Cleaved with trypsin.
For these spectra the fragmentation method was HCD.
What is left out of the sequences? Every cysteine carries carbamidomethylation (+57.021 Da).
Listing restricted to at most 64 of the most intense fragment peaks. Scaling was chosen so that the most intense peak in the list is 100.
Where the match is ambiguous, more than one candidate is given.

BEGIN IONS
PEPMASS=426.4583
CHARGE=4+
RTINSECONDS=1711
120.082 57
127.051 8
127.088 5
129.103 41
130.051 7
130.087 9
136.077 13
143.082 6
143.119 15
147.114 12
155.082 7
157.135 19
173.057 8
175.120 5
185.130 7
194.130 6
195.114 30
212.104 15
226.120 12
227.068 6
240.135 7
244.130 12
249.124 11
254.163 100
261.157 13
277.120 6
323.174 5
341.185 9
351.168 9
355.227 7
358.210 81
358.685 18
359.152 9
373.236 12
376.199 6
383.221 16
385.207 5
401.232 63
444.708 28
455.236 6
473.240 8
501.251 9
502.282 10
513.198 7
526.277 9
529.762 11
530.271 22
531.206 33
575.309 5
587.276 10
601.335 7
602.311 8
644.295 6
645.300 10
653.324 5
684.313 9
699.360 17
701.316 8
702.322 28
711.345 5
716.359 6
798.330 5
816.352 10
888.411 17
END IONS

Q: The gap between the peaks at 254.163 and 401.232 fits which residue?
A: The gap amounts to 147.069; the matching residue is phenylalanine (F) at residue mass 147.068.

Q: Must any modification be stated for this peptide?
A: No, nothing to report.

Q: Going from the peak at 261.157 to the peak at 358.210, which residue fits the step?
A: Taking the difference yields 97.053, in agreement with proline (P), residue mass 97.053.

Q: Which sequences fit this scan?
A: RPFEDGLGDDKDPNK
How sure: 99%
Other contenders: none close

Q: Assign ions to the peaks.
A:
254.16,b2
358.21,y3
401.23,b3
120.08,Imm-F
129.10,y1-H2O
444.71,y8(2+)
702.32,b6
530.27,b4
358.69,y6(2+)
888.41,y8
383.22,b3-H2O
212.10,int(PN)
261.16,y2
244.13,y2-NH3
373.24,a3
147.11,y1
249.12,int(FE-CO)
529.76,y10(2+)
502.28,a4
587.28,y11(2+)
645.30,b5
341.19,y3-NH3
130.09,y1-NH3
501.25,y9(2+)
684.31,b6-H2O
173.06,int(DG)
473.24,y4
601.34,y5
716.36,y6
277.12,int(FE)

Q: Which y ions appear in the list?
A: y1, y2, y3, y4, y5, y6, y8, y9, y10 and y11.

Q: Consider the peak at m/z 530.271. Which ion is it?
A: m/z 530.271 corresponds to b4, i.e. the first 4 residues (RPFE), charge 1+.

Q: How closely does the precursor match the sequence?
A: theoretical_mz=426.4562; error=+4.8 ppm.